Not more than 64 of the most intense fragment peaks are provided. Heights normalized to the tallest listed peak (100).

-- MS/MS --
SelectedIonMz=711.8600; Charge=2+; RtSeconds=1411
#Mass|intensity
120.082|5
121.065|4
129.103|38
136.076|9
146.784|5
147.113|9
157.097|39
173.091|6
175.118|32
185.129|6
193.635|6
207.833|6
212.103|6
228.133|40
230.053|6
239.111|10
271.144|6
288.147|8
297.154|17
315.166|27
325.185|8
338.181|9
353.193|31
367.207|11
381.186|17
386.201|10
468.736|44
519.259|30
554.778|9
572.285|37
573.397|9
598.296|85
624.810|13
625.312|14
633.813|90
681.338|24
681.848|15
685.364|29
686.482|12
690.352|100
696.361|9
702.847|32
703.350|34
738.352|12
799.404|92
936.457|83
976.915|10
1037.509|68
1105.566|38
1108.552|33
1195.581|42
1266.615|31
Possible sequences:
  [+43.0058]-IASATHNIYAYR (99%)
PTMs: carbamylation on the N-terminus; Elemental formula: C63H95N19O19; Calculated monoisotopic mass: 1421.7052 Da; Precursor error: +0.2 ppm; Cleavages seen: 10 of 11; Observed mass: 1421.705 Da; Order not shown by the fragments: Y9-A10
Fragment ions:
ion	m/z
a1	129.10
imm Y	136.08
b1	157.10
int AT	173.09
y1	175.12
b2	228.13
int TH	239.11
b3-H2O	297.15
b3	315.17
y2	338.18
b4	386.20
y7^2	468.74
y8^2	519.26
y9^2	554.78
y4	572.29
y10^2	598.30
b11^2	624.81
b11^2 isotope	625.31
y11^2	633.81
y5	685.36
prec-H2O^2	702.85
prec-NH3^2	703.35
b7	738.35
y6	799.40
y7	936.46
y8	1037.51
y9	1108.55
y10	1195.58
y11	1266.62

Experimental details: Origin (species): Homo sapiens. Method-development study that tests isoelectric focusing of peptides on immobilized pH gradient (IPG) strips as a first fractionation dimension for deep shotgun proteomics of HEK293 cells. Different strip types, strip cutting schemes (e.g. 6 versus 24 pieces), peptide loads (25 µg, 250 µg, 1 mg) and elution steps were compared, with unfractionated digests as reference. Protein digestion was performed with trypsin. Fragmentation by HCD.